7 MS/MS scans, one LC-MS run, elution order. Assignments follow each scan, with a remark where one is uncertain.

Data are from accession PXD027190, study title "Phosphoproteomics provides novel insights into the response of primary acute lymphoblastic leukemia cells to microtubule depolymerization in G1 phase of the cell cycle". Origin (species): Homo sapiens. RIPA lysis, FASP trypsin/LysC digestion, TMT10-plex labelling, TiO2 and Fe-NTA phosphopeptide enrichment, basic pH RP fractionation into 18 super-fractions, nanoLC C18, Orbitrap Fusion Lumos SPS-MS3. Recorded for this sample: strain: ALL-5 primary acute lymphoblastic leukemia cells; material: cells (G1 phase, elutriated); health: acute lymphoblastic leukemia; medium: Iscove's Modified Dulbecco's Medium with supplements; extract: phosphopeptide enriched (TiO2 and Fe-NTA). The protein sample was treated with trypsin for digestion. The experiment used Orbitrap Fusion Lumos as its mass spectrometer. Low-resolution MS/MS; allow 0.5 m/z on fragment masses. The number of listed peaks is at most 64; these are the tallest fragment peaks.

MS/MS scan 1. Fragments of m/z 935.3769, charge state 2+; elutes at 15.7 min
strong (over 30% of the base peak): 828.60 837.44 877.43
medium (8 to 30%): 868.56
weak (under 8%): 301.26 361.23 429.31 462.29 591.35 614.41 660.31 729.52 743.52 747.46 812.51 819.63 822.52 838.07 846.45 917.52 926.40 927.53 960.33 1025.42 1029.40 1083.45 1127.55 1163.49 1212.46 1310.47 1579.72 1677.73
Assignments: 361.23 -> y3, 462.29 -> y4, 591.35 -> y5, 301.26 -> b1, 429.31 -> b2, 614.41 -> b4, 743.52 -> b5, 1025.42 -> b7, 660.31 -> y6-H3PO4, 747.46 -> y7-H3PO4, 1029.40 -> y9-H3PO4, 812.51 -> b6-H3PO4, 927.53 -> b7-H3PO4, 1310.47 -> b10-H3PO4, 1677.73 -> b13-H2O, 926.40 -> precursor-H2O^2+
Putative IDs:
  (+229.16)-AQGQES(+79.97)DSS(+79.97)ETSVR	70%
  (+229.16)-AQGQES(+79.97)DS(+79.97)SETSVR	25%
Positional isomers that this scan does not fully resolve.
Source protein: Histone-lysine N-methyltransferase 2A (KMT2A, Q03164) | Location: 1051-1064 | Species: Homo sapiens | Observed mass: 1868.739 Da

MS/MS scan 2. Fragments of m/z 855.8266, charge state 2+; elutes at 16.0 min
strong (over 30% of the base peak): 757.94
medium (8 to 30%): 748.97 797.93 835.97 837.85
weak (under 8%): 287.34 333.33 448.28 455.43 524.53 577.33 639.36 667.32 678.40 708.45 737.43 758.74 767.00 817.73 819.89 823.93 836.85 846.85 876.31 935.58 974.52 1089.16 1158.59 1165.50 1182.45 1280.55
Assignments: 333.33 -> y3, 448.28 -> y4, 577.33 -> y5, 678.40 -> y6, 974.52 -> y8, 287.34 -> b1, 455.43 -> b3, 737.43 -> b5, 1158.59 -> y10-H3PO4, 524.53 -> b4-H3PO4, 639.36 -> b5-H3PO4, 935.58 -> b7-H3PO4, 1165.50 -> b9-H3PO4, 1280.55 -> b10-H3PO4, 846.85 -> precursor-H2O^2+
Putative IDs:
  (+229.16)-GPAS(+79.97)DS(+79.97)ETEDASR	85%
Mods: a TMT 6/10/11-plex tag on the N-terminus, phosphorylation on S4 and phosphorylation on S6 | Formula: C58[13C]4H102N17[15N]O34P2 | Bond coverage: 7 of 12 | Source protein: Protein IWS1 homolog (IWS1, Q96ST2) | Location: 310-322 | Species: Homo sapiens | Observed mass: 1709.639 Da

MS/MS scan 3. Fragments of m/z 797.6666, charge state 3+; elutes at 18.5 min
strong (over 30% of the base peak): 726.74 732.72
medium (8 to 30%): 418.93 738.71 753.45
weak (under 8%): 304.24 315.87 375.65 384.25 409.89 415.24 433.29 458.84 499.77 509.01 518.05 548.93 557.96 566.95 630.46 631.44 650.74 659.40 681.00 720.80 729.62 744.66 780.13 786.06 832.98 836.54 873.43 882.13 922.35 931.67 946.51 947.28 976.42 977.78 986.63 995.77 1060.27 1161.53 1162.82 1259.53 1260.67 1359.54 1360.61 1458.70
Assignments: 304.24 -> y2, 433.29 -> y3, 1259.53 -> y10, 729.62 -> y12^2+, 315.87 -> b3^2+, 1161.53 -> y10-H3PO4, 836.54 -> b5-H3PO4, 418.93 -> b5-H3PO4^2+, 518.05 -> b7-H3PO4^2+, 732.72 -> b11-H3PO4^2+, 995.77 -> b15-H3PO4^2+, 1260.67 -> y10 isotope
Putative IDs:
  (+229.16)-ERDHS(+79.97)PTPSVFNS(+79.97)DEER	95%
Mods: a TMT 6/10/11-plex tag on the N-terminus, phosphorylation on S5 and phosphorylation on S13 | Formula: C90[13C]4H146N27[15N]O41P2 | Bond coverage: 5 of 16 | Source protein: Pre-mRNA 3'-end-processing factor FIP1 (FIP1L1, Q6UN15) | Location: 488-504 | Species: Homo sapiens | Observed mass: 2389.978 Da

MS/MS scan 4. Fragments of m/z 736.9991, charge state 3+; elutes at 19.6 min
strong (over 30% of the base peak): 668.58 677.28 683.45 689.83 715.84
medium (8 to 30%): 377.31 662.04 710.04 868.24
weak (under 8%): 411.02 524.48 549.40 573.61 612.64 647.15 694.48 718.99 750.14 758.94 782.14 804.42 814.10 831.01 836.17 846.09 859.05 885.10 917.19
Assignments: 377.31 -> y3, 549.40 -> y5, 804.42 -> b5, 831.01 -> b12^2+, 917.19 -> b14^2+, 694.48 -> y12-H2O^2+, 782.14 -> b12-H3PO4^2+, 868.24 -> b14-H3PO4^2+
Putative IDs:
  (+229.16)-AM(+15.99)LDQLM(+15.99)GTS(+79.97)RDGDTTR	70%
  (+229.16)-AM(+15.99)LDQLM(+15.99)GT(+79.97)SRDGDTTR	15%
Positional isomers that this scan does not fully resolve.
Source protein: Putative RNA-binding protein Luc7-like 2 (LUC7L2, Q9Y383) | Location: 9-25 | Species: Homo sapiens | Observed mass: 2207.975 Da

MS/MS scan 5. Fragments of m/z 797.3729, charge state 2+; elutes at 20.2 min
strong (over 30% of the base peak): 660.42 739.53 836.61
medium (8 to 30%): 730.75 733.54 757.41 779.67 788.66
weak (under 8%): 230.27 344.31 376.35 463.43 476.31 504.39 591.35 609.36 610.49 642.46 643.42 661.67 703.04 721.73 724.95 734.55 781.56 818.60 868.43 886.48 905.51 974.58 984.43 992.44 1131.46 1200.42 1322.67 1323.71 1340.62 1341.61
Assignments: 376.35 -> y1, 463.43 -> y2, 610.49 -> y3, 739.53 -> y4, 836.61 -> y5, 344.31 -> b1, 504.39 -> b2, 591.35 -> b3, 984.43 -> b6, 818.60 -> y5-H2O, 905.51 -> y6-H3PO4, 660.42 -> b4-H3PO4, 757.41 -> b5-H3PO4, 886.48 -> b6-H3PO4, 476.31 -> a2, 788.66 -> precursor-H2O^2+
Putative IDs:
  (+229.16)-NC(+57.02)SS(+79.97)PEFSK(+229.16)	98%
Mods: a TMT 6/10/11-plex tag on the N-terminus, carbamidomethylation on C2, phosphorylation on S4 and a TMT 6/10/11-plex tag on K9 | Formula: C59[13C]8H107N14[15N]2O24PS | Bond coverage: 8 of 8 | Source protein: Copine-1 (CPNE1, Q99829) | Location: 52-60 | Species: Homo sapiens | Observed mass: 1592.731 Da

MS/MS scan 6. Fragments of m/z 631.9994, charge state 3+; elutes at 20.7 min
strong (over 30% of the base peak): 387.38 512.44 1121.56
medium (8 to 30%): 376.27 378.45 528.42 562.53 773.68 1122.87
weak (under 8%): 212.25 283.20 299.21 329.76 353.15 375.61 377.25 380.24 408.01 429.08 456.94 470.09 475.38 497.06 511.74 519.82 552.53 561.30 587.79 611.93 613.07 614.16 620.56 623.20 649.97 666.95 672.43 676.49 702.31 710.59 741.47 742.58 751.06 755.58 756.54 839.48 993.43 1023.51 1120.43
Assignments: 376.27 -> y1, 475.38 -> y2, 562.53 -> y3, 676.49 -> y4, 773.68 -> y5, 387.38 -> y5^2+, 528.42 -> y8^2+, 611.93 -> y9^2+, 672.43 -> b5, 839.48 -> b6, 993.43 -> b8, 1121.56 -> b9, 710.59 -> b12^2+, 756.54 -> y5-NH3, 378.45 -> y5-H2O^2+, 741.47 -> b6-H3PO4, 1023.51 -> b9-H3PO4, 512.44 -> b9-H3PO4^2+, 751.06 -> b13-H2O^2+, 377.25 -> y1 isotope, 742.58 -> b6-H3PO4 isotope
Putative IDs:
  (+229.16)-LGASNS(+79.97)PGQPNSVK(+229.16)	98%
Mods: a TMT 6/10/11-plex tag on the N-terminus, phosphorylation on S6 and a TMT 6/10/11-plex tag on K14 | Formula: C72[13C]8H135N20[15N]2O28P | Bond coverage: 8 of 13 | Source protein: RNA-binding protein 25 (RBM25, P49756) | Location: 672-685 | Species: Homo sapiens | Observed mass: 1892.976 Da

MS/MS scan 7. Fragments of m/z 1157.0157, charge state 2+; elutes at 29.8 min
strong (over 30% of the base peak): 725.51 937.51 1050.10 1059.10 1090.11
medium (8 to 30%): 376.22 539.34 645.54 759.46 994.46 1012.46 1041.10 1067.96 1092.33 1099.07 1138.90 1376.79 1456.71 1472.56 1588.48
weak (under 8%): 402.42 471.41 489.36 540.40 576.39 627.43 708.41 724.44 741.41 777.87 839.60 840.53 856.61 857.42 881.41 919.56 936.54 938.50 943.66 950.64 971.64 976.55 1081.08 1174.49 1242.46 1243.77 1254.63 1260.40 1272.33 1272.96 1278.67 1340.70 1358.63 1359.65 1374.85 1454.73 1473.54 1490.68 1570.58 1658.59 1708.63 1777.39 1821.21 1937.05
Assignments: 376.22 -> y1, 539.34 -> y2, 725.51 -> y3, 840.53 -> y4, 937.51 -> y5, 1456.71 -> y10, 402.42 -> b2, 489.36 -> b3, 576.39 -> b4, 857.42 -> b6, 1376.79 -> b11, 1588.48 -> b13, 919.56 -> y5-H2O, 1174.49 -> y8-H3PO4, 1254.63 -> y8-H2O, 1472.56 -> y11-H3PO4, 645.54 -> b5-H3PO4, 759.46 -> b6-H3PO4, 856.61 -> b7-H3PO4, 936.54 -> b7-H2O, 943.66 -> b8-H3PO4, 1278.67 -> b11-H3PO4, 1490.68 -> b13-H3PO4, 540.40 -> y2 isotope, 938.50 -> y5 isotope
Putative IDs:
  (+229.16)-ATSSS(+79.97)NPSS(+79.97)PAPDWYK(+229.16)	75%
  (+229.16)-ATSS(+79.97)SNPSS(+79.97)PAPDWYK(+229.16)	15%
  (+229.16)-ATS(+79.97)SSNPSS(+79.97)PAPDWYK(+229.16)	5%
Positional isomers that this scan does not fully resolve.
Source protein: Transcriptional regulator ATRX (ATRX, P46100) | Location: 1988-2003 | Species: Homo sapiens | Observed mass: 2312.017 Da